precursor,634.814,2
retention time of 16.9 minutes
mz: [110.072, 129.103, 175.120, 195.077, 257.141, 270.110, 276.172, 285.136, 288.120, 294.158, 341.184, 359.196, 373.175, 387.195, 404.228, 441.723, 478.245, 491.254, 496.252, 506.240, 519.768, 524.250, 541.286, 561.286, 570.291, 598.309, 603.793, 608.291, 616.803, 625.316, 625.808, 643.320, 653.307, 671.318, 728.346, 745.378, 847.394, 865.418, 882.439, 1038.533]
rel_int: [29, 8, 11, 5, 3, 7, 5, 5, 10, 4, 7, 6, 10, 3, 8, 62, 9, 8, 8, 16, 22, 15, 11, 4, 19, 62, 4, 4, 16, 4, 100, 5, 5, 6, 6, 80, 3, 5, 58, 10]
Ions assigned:
175.12	y1
404.23	y3
541.29	y4
598.31	y5
745.38	y6
882.44	y7
441.72	y7 2+
491.25	y8 2+
1038.53	y9
519.77	y9 2+
570.29	y10 2+
288.12	b3
524.25	b5
671.32	b6
728.35	b7
865.42	y7-NH3
561.29	y10-H2O 2+
270.11	b3-H2O
506.24	b5-H2O
653.31	b6-H2O
847.39	b8-H2O
496.25	a5
643.32	a6
625.81	precursor-H2O 2+
257.14	HF-CO internal
285.14	HF internal
294.16	GVH internal
110.07	imm(H)
Sequence: ETGVHFGHQTR, very strong
Modifications: none; Calculated mass: 1267.6058 Da; Backbone bonds with an ion: 9 of 10; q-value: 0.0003; Measured neutral mass: 1267.613 Da; Peptide ends: one end was not made by the enzyme

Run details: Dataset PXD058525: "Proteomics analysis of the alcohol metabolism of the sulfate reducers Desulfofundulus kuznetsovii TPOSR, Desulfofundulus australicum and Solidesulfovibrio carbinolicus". Recorded for this sample: material: cells; genotype: wild type; treatment: electron donor: ethanol; dose: 20 mM; medium: sulfate basal medium with cobalt and vitamin B12; time: mid-exponential phase. Cleaved with trypsin. Peptides were fragmented with HCD and the spectra were recorded on Orbitrap Exploris 480.